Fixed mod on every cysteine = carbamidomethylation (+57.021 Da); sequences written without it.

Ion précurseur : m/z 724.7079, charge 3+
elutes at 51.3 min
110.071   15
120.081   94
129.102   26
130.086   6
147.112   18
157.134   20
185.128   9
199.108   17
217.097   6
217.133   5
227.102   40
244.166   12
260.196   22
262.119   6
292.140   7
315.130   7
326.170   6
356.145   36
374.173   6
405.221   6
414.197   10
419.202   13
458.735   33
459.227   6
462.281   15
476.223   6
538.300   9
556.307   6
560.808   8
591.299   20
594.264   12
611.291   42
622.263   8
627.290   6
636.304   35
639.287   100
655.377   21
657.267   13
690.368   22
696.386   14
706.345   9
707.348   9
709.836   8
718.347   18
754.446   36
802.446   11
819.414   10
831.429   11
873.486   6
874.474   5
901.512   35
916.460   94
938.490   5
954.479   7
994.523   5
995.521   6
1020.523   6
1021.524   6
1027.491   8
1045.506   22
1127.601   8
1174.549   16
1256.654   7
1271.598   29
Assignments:
- y1+ +K, 147.112
- y2+ +L, 260.196
- y5+ +SED, 591.299
- y6+ +V, 690.368
- y7+ +E, 819.414
- y8+ +P, 916.460
- y8++, 458.735
- y9+ +E, 1045.506
- y10+ +E, 1174.549
- y11+ +P, 1271.598
- y11++, 636.304
- y12++ +F, 709.836
- b5+, 556.307
- b6+ +V, 655.377
- b7+ +V, 754.446
- b8+ +F, 901.512
- b10+ +PE, 1127.601
- b11+ +E, 1256.654
- y1-H2O+, 129.102
- y1-NH3+, 130.086
- y9-H2O+, 1027.491
- y11-H2O++, 627.290
- b5-H2O+, 538.300
- PE-CO internal, 199.108
- PE internal, 227.102
- NEA internal, 315.130
- PEV internal, 326.170
- PEE internal, 356.145
- FPE internal, 374.173
- NEAV internal, 414.197
- PEVSED internal, 657.267
- imm. F, 120.081
Sequence: IKNEAVVFPEEPEVSEDLK 0.99
Modified residues: none; Molecular formula: C97H154N22O34; Monoisotopic mass: 2171.0998 Da; Protein match: Calcium/calmodulin-dependent protein kinase kinase 1 (Camkk1, Q8VBY2); Position in protein: 365-383

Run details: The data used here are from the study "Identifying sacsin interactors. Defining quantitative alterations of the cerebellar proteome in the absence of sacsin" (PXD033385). Organisms in this study: Homo sapiens and Mus musculus. Sample details: strain: C57BL/6; material: cerebellum; genotype: Sacs knockout; extract: whole tissue lysate (8 M urea); method: Orbitrap Exploris 480. Digestion enzyme: trypsin. Fragmentation method: HCD.